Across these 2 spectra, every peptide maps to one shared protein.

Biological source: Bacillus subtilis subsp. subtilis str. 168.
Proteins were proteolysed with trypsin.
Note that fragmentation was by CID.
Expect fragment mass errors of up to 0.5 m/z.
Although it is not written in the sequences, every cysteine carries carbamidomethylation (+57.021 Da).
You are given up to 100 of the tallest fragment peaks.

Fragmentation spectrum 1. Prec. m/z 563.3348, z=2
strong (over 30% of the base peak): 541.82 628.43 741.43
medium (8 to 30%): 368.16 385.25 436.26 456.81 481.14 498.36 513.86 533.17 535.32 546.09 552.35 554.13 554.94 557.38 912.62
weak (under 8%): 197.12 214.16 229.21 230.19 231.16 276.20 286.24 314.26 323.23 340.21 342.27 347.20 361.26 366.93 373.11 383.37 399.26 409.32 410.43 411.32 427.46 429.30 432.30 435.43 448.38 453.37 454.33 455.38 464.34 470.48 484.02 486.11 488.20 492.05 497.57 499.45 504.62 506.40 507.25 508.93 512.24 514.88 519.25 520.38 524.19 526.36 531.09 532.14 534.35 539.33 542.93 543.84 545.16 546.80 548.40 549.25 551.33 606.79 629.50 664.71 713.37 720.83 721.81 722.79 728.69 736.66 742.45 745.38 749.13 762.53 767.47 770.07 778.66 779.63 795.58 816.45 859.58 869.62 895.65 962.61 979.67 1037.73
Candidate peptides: {"VNK(carb)LAPIAEK": "90%"}
Fragment ions: 276.20 = y2+; 347.20 = y3+; 557.38 = y5+; 628.43 = y6+; 741.43 = y7+; 912.62 = y8+; 456.81 = y8++; 513.86 = y9++; 214.16 = b2+; 385.25 = b3+; 498.36 = b4+; 779.63 = b7+; 539.33 = y5-H2O+; 895.65 = y8-NH3+; 368.16 = b3-NH3+; 551.33 = b5-H2O+; 552.35 = b5-NH3+; 470.48 = a4+; 554.13 = p-H2O++; 499.45 = b4+ isotope; 629.50 = y6+ isotope; 742.45 = y7+ isotope

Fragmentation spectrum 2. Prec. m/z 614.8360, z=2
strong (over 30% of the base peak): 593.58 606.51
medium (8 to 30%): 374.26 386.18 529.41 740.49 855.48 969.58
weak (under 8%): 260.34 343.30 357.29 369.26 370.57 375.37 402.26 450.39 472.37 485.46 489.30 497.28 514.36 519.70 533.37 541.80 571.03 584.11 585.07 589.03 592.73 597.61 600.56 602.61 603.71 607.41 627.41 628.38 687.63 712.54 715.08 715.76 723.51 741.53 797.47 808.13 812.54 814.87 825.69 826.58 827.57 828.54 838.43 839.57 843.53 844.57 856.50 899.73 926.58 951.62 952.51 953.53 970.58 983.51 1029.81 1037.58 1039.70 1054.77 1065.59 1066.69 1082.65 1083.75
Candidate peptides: {"(carb)-RADQLIDNIK": "85%"}
Fragment ions: 374.26 = y3+; 489.30 = y4+; 843.53 = y7+; 386.18 = b3+; 627.41 = b5+; 740.49 = b6+; 855.48 = b7+; 969.58 = b8+; 1082.65 = b9+; 357.29 = y3-NH3+; 826.58 = y7-NH3+; 369.26 = b3-NH3+; 723.51 = b6-NH3+; 838.43 = b7-NH3+; 952.51 = b8-NH3+; 1065.59 = b9-NH3+; 375.37 = y3+ isotope; 628.38 = b5+ isotope; 741.53 = b6+ isotope; 827.57 = y7-NH3+ isotope; 839.57 = b7-NH3+ isotope; 844.57 = y7+ isotope; 856.50 = b7+ isotope; 953.53 = b8-NH3+ isotope; 970.58 = b8+ isotope; 1066.69 = b9-NH3+ isotope; 1083.75 = b9+ isotope

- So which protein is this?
  Aldo-keto reductase IolS (iolS, P46336).

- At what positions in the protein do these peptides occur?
  VNKLAPIAEK (245-254), RADQLIDNIK (282-291).

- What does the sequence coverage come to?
  20 of 310 residues, which is 6%.